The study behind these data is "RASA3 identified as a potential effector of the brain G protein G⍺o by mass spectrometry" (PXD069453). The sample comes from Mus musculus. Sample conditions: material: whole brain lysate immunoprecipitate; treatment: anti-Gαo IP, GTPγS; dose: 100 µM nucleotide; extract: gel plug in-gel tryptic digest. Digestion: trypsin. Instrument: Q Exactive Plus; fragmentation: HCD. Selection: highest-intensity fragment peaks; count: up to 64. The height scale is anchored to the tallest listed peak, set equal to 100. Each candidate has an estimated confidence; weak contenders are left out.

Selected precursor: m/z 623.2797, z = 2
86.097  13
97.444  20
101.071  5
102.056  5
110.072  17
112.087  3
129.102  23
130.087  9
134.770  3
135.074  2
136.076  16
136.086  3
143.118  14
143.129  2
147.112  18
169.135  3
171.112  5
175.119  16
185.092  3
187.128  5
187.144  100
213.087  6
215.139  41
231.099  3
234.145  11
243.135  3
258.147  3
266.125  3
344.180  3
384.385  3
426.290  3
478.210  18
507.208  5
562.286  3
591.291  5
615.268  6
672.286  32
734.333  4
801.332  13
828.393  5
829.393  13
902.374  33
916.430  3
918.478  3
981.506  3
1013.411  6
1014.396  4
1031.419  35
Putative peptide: TLETEGHGMDR
Probability correct: 99%
Lower-ranked matches: nothing close
Mods: none
Intensity explained: 65%
From protein: Signal-induced proliferation-associated 1-like protein 1 (Sipa1l1, Q8C0T5)
Residues: 1355-1365
Species: Mus musculus
Neutral mass: 1244.545 Da
Stretches of unproven order: T1-L2, G8-D10
Peak assignments:
m/z 187.144: a2
m/z 215.139: b2
m/z 1031.419: y9
m/z 902.374: y8
m/z 672.286: y6
m/z 478.210: y4
m/z 110.072: imm(H)
m/z 175.119: y1
m/z 801.332: y7
m/z 86.097: imm(L/I)
m/z 213.087: ET-H2O internal
m/z 1013.411: y9-H2O
m/z 615.268: y5
m/z 102.056: imm(E)
m/z 507.208: y9-H2O^2
m/z 1014.396: y9-NH3
m/z 344.180: b3
m/z 231.099: ET internal
m/z 112.087: imm(R-NH3)
m/z 243.135: LE internal